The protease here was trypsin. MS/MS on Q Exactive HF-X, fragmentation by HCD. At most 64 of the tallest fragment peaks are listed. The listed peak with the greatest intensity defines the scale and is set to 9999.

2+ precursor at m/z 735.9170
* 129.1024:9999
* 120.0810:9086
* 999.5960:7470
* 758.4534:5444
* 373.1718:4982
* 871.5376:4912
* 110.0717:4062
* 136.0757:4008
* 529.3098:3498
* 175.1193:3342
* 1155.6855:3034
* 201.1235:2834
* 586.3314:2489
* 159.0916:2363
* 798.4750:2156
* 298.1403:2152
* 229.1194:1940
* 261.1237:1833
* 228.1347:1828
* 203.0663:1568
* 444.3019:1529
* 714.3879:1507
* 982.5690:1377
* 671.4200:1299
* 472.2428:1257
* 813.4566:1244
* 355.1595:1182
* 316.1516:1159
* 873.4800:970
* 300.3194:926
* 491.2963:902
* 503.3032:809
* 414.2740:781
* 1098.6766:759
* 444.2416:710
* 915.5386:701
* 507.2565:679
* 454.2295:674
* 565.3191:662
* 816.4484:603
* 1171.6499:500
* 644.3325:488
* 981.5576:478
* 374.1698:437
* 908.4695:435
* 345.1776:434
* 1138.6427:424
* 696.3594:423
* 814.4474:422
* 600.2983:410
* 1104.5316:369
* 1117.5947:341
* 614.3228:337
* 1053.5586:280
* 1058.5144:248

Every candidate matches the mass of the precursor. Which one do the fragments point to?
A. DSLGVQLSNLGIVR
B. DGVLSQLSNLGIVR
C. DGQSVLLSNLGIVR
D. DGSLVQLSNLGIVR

A, that is, DSLGVQLSNLGIVR. The b and y ion matches total 11 for A, 7 for B, 5 for C and 9 for D.

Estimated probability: 99%
Fragment matches:
175.12 → y1
201.12 → internal SL
203.07 → b2
228.13 → internal VQ
298.14 → b3-H2O
316.15 → b3
345.18 → a4
355.16 → b4-H2O
373.17 → b4
454.23 → b5-H2O
472.24 → b5
491.30 → y9-H2O++
600.30 → b6
671.42 → y6
696.36 → b7-NH3
758.45 → y7
871.54 → y8
982.57 → y9-NH3
999.60 → y9
1155.69 → y11